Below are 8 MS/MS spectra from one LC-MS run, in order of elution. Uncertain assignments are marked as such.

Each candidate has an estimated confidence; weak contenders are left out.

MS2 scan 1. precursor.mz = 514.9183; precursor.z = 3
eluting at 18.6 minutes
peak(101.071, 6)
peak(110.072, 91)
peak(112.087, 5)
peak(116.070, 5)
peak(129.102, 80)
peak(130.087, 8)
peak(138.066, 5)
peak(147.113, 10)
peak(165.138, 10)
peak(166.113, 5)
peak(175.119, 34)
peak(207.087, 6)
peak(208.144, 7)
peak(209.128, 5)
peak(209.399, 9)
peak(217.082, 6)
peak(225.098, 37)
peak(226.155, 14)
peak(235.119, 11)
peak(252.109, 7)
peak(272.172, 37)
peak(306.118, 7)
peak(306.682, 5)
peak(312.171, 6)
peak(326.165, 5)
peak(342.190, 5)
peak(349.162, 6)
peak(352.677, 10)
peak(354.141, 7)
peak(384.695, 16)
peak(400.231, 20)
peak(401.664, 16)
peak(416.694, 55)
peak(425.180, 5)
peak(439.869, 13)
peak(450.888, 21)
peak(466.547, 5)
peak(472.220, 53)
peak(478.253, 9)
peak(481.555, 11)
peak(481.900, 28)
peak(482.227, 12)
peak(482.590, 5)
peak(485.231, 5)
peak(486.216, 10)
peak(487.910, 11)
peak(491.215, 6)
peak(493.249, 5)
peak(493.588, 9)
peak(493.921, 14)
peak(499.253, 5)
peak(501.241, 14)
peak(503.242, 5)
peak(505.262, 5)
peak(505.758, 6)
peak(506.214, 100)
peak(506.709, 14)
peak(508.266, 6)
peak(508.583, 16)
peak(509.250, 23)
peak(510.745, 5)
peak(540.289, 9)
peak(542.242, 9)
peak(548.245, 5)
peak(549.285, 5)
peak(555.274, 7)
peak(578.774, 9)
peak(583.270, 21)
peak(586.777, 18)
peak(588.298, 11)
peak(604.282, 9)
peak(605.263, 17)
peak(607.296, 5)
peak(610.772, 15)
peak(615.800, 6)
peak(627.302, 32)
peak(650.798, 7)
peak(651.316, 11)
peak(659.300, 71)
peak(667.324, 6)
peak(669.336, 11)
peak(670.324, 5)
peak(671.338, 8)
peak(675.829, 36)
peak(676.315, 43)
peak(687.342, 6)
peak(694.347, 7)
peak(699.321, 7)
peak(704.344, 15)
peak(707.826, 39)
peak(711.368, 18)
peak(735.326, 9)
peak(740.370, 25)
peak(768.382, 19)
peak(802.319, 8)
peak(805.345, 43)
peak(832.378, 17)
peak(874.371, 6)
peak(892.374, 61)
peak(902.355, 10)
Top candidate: KPPHNHPMGM[Oxidation]PGAR
Estimated probability: 60%
Not ruled out: KPPHNHPM[Oxidation]GMPGAR (35%)
Peak identities for the first candidate: [(110.072, "imm. H"), (659.300, "y12^2"), (416.694, "y8^2"), (472.220, "y13^3"), (707.826, "y13^2"), (675.829, "y13-CH4SO^2"), (175.119, "y1"), (627.302, "y12-CH4SO^2"), (583.270, "internal-PPHNH"), (400.231, "y4"), (768.382, "y8-CH4SO"), (711.368, "b6"), (832.378, "y8"), (384.695, "y8-CH4SO^2"), (610.772, "y11^2"), (493.921, "precursor-CH4SO^3 iso1"), (226.155, "b2"), (439.869, "y12^3"), (493.588, "precursor-CH4SO^3"), (540.289, "y6-CH4SO"), (604.282, "y6"), (578.774, "y11-CH4SO^2"), (735.326, "y7"), (542.242, "y10^2"), (694.347, "b6-NH3"), (699.321, "y13-NH3^2"), (208.144, "b2-H2O"), (349.162, "internal-PHN"), (112.087, "imm. R-NH3"), (209.128, "b2-NH3")]

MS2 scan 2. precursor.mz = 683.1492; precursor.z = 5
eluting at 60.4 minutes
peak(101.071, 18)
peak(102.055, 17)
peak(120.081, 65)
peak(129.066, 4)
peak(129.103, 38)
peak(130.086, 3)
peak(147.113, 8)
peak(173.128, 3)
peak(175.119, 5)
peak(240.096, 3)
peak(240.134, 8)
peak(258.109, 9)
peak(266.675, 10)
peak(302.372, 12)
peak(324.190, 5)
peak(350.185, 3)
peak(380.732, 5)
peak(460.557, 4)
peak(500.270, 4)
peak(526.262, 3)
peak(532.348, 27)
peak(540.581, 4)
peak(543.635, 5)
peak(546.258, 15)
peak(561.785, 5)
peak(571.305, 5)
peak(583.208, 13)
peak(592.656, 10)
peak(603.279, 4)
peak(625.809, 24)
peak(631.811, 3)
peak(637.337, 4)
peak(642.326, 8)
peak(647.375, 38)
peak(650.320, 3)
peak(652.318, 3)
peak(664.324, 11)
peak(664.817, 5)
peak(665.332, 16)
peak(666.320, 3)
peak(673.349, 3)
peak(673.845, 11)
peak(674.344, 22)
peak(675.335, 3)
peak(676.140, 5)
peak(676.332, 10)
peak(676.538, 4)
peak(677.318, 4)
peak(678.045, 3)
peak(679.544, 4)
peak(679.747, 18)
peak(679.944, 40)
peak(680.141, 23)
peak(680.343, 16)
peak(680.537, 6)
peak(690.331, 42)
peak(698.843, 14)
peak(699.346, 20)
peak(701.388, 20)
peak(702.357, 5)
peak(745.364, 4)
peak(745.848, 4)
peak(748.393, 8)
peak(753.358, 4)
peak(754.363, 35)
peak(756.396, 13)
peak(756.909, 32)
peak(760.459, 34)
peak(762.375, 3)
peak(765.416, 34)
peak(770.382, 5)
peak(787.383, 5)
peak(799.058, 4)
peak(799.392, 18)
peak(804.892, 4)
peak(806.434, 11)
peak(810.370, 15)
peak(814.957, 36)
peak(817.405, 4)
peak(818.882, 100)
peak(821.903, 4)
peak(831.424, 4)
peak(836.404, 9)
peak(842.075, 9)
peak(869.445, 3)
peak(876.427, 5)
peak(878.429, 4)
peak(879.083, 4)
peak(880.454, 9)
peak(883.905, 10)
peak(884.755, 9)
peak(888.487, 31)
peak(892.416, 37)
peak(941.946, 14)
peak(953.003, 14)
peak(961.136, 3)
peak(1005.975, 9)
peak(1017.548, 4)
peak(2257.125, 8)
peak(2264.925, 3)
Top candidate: KEELAQSQHAQEQEFVQKQQQELDGSLKK
Estimated probability: 99%
Intensity explained: 74%
Cleavages seen: 18 of 28
Peak identities: [(818.882, "b14^2"), (120.081, "imm. F"), (690.331, "b12^2"), (679.944, "precursor-NH3^5 iso1"), (647.375, "y6"), (129.103, "y1-H2O"), (892.416, "b15^2"), (814.957, "y14^2"), (754.363, "b13^2"), (760.459, "y7"), (765.416, "y13^2"), (756.909, "y13-NH3^2"), (888.487, "y15^2"), (532.348, "y5"), (625.809, "b11^2"), (680.141, "precursor-NH3^5 iso2"), (701.388, "y12^2"), (679.747, "precursor-NH3^5"), (101.071, "imm. Q"), (102.055, "imm. E"), (680.343, "precursor-NH3^5 iso3"), (546.258, "b14^3"), (810.370, "b14-NH3^2"), (941.946, "b16^2"), (953.003, "y16^2"), (806.434, "y14-NH3^2"), (266.675, "y5^2"), (592.656, "y15^3"), (883.905, "b15-NH3^2"), (884.755, "b22^3"), (258.109, "internal-QE"), (1005.975, "b17^2"), (240.134, "b2-H2O"), (147.113, "y1"), (324.190, "y6^2"), (380.732, "y7^2"), (543.635, "y14^3"), (571.305, "b5"), (561.785, "b10^2"), (745.848, "b13-NH3^2"), (799.058, "b20^3"), (637.337, "y11^2"), (500.270, "b4"), (460.557, "b12^3"), (1017.548, "y9"), (679.544, "precursor-H2O^5"), (745.364, "b13-H2O^2"), (526.262, "b9^2"), (240.096, "internal-QE-H2O"), (130.086, "y1-NH3"), (350.185, "b6^2")]

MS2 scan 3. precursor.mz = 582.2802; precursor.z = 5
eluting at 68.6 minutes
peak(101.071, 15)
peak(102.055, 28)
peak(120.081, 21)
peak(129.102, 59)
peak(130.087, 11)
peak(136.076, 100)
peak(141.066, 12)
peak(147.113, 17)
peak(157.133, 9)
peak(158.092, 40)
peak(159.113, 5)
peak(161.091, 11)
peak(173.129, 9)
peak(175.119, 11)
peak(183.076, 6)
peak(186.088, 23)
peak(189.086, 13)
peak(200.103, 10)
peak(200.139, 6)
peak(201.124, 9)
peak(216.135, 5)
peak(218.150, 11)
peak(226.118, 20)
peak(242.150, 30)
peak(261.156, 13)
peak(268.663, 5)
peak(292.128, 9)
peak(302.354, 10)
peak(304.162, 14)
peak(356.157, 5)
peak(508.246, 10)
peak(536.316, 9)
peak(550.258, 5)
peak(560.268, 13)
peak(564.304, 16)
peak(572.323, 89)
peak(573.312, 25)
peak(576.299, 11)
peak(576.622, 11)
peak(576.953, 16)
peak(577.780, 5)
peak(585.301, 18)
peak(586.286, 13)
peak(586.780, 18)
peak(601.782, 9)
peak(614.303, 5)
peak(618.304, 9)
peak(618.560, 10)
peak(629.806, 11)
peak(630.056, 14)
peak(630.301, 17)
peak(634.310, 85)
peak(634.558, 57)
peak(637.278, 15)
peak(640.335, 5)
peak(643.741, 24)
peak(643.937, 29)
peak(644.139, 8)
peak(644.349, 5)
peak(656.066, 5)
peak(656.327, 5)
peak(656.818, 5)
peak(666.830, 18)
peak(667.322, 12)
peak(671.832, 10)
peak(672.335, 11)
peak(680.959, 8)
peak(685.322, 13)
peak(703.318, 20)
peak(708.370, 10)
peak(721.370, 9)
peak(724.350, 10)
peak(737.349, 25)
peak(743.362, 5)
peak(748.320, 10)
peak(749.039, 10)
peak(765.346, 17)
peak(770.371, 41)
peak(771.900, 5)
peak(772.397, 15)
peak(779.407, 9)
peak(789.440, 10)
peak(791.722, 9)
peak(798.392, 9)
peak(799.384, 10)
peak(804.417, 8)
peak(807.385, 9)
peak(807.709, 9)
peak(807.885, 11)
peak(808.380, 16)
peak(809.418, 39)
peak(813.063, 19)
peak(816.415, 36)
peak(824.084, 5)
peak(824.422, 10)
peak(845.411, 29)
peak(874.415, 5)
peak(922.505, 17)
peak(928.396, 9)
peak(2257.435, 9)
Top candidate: NATSPQVQRPSFM[Oxidation]DYFDKQDFKNK
Estimated probability: 99%
Intensity explained: 31%
Cleavages seen: 13 of 23
Peak identities: [(136.076, "imm. Y"), (129.102, "y1-H2O"), (770.371, "y18^3"), (158.092, "a2"), (845.411, "y20^3"), (737.349, "y17^3"), (186.088, "b2"), (120.081, "imm. F"), (813.063, "y19^3"), (666.830, "y10^2"), (585.301, "y9^2"), (147.113, "y1"), (101.071, "imm. Q"), (261.156, "y2"), (576.299, "y9-H2O^2"), (130.087, "y1-NH3"), (724.350, "y11^2"), (779.407, "y6"), (536.316, "y4"), (874.415, "y21^3"), (268.663, "y4^2"), (356.157, "b4-H2O")]

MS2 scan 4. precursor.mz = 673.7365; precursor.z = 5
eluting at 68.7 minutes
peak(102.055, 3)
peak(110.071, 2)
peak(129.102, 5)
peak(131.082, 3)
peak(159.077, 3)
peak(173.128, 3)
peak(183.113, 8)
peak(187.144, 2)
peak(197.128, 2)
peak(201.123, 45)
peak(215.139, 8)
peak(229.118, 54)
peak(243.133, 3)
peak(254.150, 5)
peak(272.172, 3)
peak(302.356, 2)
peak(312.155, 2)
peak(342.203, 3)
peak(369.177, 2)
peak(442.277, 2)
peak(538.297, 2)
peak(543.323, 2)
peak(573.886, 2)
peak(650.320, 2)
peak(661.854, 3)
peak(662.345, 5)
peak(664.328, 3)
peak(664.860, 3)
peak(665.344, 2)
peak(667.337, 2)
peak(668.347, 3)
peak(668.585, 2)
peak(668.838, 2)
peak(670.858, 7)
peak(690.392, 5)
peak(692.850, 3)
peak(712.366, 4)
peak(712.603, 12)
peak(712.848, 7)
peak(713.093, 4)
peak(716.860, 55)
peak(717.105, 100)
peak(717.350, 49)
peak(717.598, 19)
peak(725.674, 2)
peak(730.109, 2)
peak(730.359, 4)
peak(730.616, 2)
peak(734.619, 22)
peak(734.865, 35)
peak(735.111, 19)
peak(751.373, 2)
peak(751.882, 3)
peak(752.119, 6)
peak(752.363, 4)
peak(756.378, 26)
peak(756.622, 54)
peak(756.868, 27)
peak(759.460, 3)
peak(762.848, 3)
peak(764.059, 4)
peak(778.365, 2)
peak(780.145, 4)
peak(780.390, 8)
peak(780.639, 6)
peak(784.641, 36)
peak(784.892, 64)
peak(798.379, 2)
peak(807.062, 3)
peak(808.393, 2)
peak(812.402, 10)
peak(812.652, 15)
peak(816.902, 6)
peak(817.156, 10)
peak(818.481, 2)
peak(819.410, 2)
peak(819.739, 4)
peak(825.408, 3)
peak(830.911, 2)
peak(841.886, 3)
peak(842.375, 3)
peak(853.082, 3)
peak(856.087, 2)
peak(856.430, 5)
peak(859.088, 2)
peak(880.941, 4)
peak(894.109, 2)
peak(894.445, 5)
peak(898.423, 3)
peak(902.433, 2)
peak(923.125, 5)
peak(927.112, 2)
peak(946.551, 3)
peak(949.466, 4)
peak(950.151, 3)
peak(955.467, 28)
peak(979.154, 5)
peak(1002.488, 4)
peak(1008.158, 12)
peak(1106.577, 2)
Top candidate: VEISAPSNFEHRVHTGFDQHEQKFTGLPR selected as M+1
Estimated probability: 50%
Not ruled out: VEISAPSN[Deamidated]FEHRVHTGFDQHEQKFTGLPR (40%)
Peak identities for the first candidate: [(229.118, "b2"), (201.123, "a2"), (955.467, "y24^3"), (1008.158, "y26^3"), (780.390, "b8-H2O"), (670.858, "y11^2"), (894.445, "y22^3 iso1"), (979.154, "y25^3"), (662.345, "y11-NH3^2"), (923.125, "y23^3"), (690.392, "y6"), (764.059, "y19^3"), (880.941, "y15^2"), (949.466, "y16^2"), (807.062, "y20^3"), (272.172, "y2"), (102.055, "imm. E"), (661.854, "y11-H2O^2"), (342.203, "b3"), (946.551, "y8"), (538.297, "y9^2"), (894.109, "y22^3"), (543.323, "y5"), (818.481, "y7"), (856.087, "y21^3"), (442.277, "y4"), (110.071, "imm. H")]

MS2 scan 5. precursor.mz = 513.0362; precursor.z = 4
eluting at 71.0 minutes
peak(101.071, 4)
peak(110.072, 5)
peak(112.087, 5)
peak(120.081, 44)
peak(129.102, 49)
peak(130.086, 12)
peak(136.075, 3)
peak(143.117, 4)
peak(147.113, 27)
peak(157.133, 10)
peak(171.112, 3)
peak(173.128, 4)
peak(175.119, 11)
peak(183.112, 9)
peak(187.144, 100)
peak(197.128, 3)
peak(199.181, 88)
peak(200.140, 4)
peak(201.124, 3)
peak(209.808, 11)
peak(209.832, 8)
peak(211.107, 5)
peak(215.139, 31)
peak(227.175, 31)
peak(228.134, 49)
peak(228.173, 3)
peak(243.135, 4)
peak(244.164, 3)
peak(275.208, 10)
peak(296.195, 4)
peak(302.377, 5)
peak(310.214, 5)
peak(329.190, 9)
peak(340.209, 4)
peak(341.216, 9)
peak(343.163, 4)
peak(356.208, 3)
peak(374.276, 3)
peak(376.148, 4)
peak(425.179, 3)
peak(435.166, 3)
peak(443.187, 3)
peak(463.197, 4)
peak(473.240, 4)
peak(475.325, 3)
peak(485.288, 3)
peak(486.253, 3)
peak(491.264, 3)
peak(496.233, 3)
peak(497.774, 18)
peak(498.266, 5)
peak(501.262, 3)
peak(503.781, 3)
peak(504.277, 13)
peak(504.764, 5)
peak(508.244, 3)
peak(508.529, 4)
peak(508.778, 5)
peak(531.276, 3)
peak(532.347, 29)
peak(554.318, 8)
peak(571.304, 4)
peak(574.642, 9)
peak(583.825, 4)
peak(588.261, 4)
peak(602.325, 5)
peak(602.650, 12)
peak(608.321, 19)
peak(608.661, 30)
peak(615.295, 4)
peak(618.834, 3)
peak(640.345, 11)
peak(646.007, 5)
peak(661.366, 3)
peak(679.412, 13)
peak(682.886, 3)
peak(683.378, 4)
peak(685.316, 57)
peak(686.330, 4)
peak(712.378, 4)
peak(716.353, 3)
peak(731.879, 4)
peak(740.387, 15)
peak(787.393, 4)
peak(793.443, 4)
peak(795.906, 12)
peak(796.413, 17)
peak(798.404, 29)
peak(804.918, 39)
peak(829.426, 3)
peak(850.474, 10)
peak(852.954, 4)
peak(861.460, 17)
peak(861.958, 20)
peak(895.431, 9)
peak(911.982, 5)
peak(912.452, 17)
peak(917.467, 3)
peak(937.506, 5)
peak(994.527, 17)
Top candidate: LLTLEDKELGSGNFGTVKK
Estimated probability: 99%
Intensity explained: 66%
Cleavages seen: 18 of 18
Peak identities: [(187.144, "internal-LT-CO"), (199.181, "a2"), (129.102, "y1-H2O"), (120.081, "imm. F"), (804.918, "y15^2"), (215.139, "internal-LT"), (227.175, "b2"), (608.661, "y17^3 iso1"), (532.347, "y5"), (147.113, "y1"), (861.958, "y16^2 iso1"), (608.321, "y17^3"), (497.774, "y10^2"), (796.413, "y15-NH3^2"), (994.527, "y10"), (861.460, "y16^2"), (740.387, "y14^2"), (679.412, "y6"), (795.906, "y15-H2O^2"), (130.086, "y1-NH3"), (275.208, "y2"), (850.474, "y8"), (574.642, "y16^3"), (183.112, "internal-TV-H2O"), (554.318, "y11^2"), (911.982, "y17^2"), (508.778, "precursor-NH3^4"), (937.506, "y9"), (310.214, "b3-H2O"), (646.007, "y18^3"), (852.954, "y16-NH3^2"), (340.209, "y6^2"), (793.443, "y7"), (731.879, "y14-NH3^2"), (243.135, "internal-LE"), (173.128, "internal-TV-CO"), (143.117, "internal-LG-CO"), (508.529, "precursor-H2O^4"), (171.112, "internal-LG"), (201.124, "internal-TV"), (475.325, "y4"), (618.834, "y12^2"), (829.426, "b16-H2O^2"), (374.276, "y3"), (682.886, "y13^2"), (486.253, "internal-LEDK"), (197.128, "internal-LT-H2O")]

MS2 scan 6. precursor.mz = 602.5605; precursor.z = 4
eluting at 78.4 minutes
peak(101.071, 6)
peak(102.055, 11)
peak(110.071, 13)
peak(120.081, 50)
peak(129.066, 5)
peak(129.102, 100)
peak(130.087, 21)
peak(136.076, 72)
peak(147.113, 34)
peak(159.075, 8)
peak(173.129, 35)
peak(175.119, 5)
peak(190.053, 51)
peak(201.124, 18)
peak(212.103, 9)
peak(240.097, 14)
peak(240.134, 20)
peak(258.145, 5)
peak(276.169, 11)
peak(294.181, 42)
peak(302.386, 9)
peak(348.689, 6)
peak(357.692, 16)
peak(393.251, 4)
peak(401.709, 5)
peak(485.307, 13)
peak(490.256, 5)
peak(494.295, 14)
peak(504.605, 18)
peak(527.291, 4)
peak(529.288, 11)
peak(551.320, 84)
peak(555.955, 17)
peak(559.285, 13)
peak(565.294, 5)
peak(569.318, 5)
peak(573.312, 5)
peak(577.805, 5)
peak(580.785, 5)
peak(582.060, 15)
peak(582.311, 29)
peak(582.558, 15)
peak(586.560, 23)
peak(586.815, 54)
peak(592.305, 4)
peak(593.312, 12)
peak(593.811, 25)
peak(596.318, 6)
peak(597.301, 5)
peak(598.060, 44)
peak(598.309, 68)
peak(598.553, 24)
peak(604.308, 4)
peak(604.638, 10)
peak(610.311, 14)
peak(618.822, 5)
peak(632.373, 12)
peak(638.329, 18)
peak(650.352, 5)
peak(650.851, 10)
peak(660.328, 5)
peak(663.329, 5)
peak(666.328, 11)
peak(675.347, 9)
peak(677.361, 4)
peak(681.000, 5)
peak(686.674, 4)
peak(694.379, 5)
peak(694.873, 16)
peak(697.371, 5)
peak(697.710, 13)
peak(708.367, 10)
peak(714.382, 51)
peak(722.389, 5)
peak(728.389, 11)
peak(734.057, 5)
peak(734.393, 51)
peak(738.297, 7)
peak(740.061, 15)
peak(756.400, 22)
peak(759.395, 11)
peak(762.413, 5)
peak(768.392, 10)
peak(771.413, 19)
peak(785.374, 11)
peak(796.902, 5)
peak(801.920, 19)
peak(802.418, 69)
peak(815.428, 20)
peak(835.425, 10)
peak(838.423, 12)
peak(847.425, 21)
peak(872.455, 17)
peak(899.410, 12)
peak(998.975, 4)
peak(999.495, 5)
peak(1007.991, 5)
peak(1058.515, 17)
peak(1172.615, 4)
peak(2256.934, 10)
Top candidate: [Acetyl]-M[Oxidation]QKYEKLEKIGEGTYGTVFK
Estimated probability: 99%
Intensity explained: 63%
Cleavages seen: 15 of 19
Peak identities: [(129.102, "y1-H2O"), (551.320, "y5"), (136.076, "imm. Y"), (598.309, "precursor-NH3^4"), (586.815, "precursor-CH4SO^4 iso1"), (190.053, "b1"), (714.382, "y6"), (120.081, "imm. F"), (598.060, "precursor-H2O^4"), (294.181, "y2"), (173.129, "internal-TV-CO"), (147.113, "y1"), (586.560, "precursor-CH4SO^4"), (130.087, "y1-NH3"), (847.425, "b14^2"), (240.134, "internal-EK-H2O"), (815.428, "y7"), (771.413, "y14^2"), (201.124, "internal-TV"), (872.455, "y8"), (1058.515, "y10"), (694.873, "b11-H2O^2"), (357.692, "y6^2"), (740.061, "y19^3"), (494.295, "y4"), (610.311, "b9-NH3^2"), (697.710, "y18^3 iso1"), (838.423, "b14-H2O^2"), (276.169, "y2-H2O"), (102.055, "imm. E"), (759.395, "b12-H2O^2"), (768.392, "b12^2"), (159.075, "internal-GT"), (101.071, "imm. Q"), (348.689, "y6-H2O^2"), (565.294, "b14^3"), (650.352, "y12^2"), (697.371, "y18^3"), (258.145, "internal-EK"), (796.902, "b13^2"), (490.256, "b7^2"), (762.413, "y14-H2O^2"), (1007.991, "b17^2"), (618.822, "b9^2"), (393.251, "y3"), (998.975, "b17-H2O^2")]

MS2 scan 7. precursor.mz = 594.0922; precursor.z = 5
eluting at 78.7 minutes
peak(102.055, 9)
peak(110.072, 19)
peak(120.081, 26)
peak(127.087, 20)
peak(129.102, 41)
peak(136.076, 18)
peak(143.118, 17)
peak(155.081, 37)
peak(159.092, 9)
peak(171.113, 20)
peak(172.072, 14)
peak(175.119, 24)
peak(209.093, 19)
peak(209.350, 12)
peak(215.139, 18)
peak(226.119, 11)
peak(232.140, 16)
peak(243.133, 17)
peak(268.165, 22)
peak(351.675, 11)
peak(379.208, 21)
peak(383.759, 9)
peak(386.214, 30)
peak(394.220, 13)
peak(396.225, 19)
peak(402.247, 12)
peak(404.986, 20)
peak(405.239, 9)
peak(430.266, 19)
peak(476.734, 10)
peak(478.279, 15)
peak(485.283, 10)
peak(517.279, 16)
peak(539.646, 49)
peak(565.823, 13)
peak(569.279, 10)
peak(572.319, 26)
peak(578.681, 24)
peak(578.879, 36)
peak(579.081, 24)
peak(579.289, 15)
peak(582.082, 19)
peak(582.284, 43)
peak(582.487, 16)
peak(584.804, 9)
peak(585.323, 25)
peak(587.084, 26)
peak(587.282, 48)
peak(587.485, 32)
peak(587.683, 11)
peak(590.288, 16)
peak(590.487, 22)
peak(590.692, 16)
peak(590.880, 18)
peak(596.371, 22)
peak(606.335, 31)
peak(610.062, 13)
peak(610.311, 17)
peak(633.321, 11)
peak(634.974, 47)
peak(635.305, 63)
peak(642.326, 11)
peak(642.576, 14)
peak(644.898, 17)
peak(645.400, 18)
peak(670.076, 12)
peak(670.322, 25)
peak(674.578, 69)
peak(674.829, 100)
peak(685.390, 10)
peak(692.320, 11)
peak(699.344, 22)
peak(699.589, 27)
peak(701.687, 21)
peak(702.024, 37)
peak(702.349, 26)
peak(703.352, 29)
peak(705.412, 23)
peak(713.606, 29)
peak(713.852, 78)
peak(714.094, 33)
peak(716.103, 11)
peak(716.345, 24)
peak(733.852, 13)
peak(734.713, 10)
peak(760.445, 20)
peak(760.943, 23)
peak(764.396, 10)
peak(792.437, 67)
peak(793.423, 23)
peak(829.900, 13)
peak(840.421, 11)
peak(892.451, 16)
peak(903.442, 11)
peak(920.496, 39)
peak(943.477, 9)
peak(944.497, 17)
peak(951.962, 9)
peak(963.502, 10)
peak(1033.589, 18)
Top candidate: NGVEEIRQHPFFKNDQWHWDNIR selected as M+1
Estimated probability: 90%
Intensity explained: 18%
Cleavages seen: 12 of 22
Peak identities: [(635.305, "y9^2"), (634.974, "y14^3"), (703.352, "y5"), (120.081, "imm. F"), (175.119, "y1"), (590.487, "precursor-NH3^5"), (110.072, "imm. H"), (590.692, "precursor-NH3^5 iso1"), (517.279, "y4"), (590.288, "precursor-H2O^5"), (172.072, "b2"), (829.900, "y12^2"), (402.247, "y3"), (692.320, "y10^2"), (840.421, "y6"), (642.326, "b6"), (903.442, "y13^2"), (569.279, "y8-NH3^2"), (159.092, "imm. W"), (102.055, "imm. E"), (951.962, "y14^2")]

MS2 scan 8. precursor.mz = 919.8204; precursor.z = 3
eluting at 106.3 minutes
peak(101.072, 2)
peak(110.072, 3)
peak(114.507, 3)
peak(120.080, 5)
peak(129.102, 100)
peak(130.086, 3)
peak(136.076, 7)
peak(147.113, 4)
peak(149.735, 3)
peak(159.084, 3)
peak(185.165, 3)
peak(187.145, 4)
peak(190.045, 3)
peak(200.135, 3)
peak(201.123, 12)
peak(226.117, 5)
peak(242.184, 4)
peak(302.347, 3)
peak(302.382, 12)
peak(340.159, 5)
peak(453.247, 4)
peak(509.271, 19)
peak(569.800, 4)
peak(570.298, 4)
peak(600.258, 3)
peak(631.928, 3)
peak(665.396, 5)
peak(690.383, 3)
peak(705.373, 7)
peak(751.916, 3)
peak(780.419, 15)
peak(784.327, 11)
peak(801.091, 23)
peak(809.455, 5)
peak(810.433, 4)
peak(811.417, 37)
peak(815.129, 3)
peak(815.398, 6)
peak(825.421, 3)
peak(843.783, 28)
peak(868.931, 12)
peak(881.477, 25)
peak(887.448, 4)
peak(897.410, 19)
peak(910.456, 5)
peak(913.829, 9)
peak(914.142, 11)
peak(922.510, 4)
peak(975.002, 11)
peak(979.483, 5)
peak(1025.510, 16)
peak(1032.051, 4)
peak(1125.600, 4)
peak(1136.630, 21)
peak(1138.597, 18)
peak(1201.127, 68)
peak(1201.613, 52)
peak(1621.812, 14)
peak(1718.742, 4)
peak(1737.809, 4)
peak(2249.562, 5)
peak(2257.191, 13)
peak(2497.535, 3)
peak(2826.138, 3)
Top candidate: DIKPQNLLVDPDTAVLKLC[Carbamidomethyl]DFGSAK
Estimated probability: 90%
Intensity explained: 73%
Cleavages seen: 13 of 24
Peak identities: [(129.102, "y1-H2O"), (1201.127, "y22^2"), (811.417, "y15^2"), (843.783, "y23^3"), (881.477, "y24^3"), (801.091, "y22^3"), (1136.630, "b10"), (897.410, "y8"), (509.271, "y5"), (1138.597, "y10"), (1025.510, "y9"), (1621.812, "y15"), (201.123, "a2"), (868.931, "y16^2"), (975.002, "y18^2"), (914.142, "precursor-NH3^3"), (784.327, "y7"), (913.829, "precursor-H2O^3"), (705.373, "y13^2"), (120.080, "imm. F"), (809.455, "b7"), (340.159, "internal-PQN"), (665.396, "internal-PQNLLV"), (226.117, "internal-PQ"), (570.298, "y10^2 iso1"), (453.247, "internal-PQNL"), (922.510, "b17-NH3^2"), (147.113, "y1"), (569.800, "y10^2"), (242.184, "internal-IK"), (810.433, "b15^2"), (130.086, "y1-NH3"), (101.072, "imm. Q")]

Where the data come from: Material from Homo sapiens was analysed. Experimental condition: material: cultured breast cancer cells. The digestion used trypsin. These are HCD spectra.